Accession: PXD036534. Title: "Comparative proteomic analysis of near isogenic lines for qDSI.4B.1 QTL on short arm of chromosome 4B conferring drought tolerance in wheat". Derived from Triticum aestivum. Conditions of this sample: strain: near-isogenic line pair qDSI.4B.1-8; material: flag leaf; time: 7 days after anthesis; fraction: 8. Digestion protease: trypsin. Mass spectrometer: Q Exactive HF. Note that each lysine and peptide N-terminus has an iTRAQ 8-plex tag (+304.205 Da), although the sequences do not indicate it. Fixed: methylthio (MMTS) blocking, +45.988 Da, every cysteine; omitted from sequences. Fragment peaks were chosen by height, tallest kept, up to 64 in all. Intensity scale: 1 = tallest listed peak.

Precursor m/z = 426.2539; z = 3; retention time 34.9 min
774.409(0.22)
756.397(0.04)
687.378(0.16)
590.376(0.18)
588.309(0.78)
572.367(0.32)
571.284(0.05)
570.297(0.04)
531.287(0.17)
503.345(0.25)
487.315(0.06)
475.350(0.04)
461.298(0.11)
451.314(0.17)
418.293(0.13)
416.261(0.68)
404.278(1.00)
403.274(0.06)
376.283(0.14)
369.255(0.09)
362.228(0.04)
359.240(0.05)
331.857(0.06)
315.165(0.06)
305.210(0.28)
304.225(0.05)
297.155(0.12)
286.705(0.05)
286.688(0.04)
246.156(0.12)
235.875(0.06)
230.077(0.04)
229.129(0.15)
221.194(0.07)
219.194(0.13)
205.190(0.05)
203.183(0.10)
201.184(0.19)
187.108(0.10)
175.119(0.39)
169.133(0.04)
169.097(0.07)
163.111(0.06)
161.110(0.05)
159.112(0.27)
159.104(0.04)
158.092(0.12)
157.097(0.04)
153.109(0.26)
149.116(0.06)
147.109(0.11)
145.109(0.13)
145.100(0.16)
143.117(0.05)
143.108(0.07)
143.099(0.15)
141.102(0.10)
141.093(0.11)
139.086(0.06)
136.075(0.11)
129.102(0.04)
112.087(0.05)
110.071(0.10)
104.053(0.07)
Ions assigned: 112.087 (imm(R-NH3)); 129.102 (int. VG-CO); 157.097 (int. VG); 158.092 (y(1)-NH3); 159.112 (int. VS-CO); 169.097 (int. VS-H2O); 175.119 (y(1)); 187.108 (int. VS); 229.129 (y(2)-NH3); 230.077 (int. GDG); 246.156 (y(2)); 305.210 (tag ion); 359.240 (y(3)); 376.283 (a(1)); 404.278 (b(1)); 416.261 (y(4)); 475.350 (a(2)); 503.345 (b(2)); 531.287 (y(5)); 570.297 (y(6)-H2O); 571.284 (y(6)-NH3); 572.367 (b(3)-H2O); 588.309 (y(6)); 590.376 (b(3)); 687.378 (y(7)); 756.397 (y(8)-H2O); 774.409 (y(8))
Sequences that fit:
1. VVSVGDGIAR (confidence 0.99)
Elemental formula: C48[13C]7H97N16[15N]O17
Monoisotopic mass: 1275.7454 Da
Precursor error: -4.3 ppm
Matched intensity: 63%
Backbone bonds with an ion: 9 of 9
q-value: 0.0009
Order not shown by the fragments: none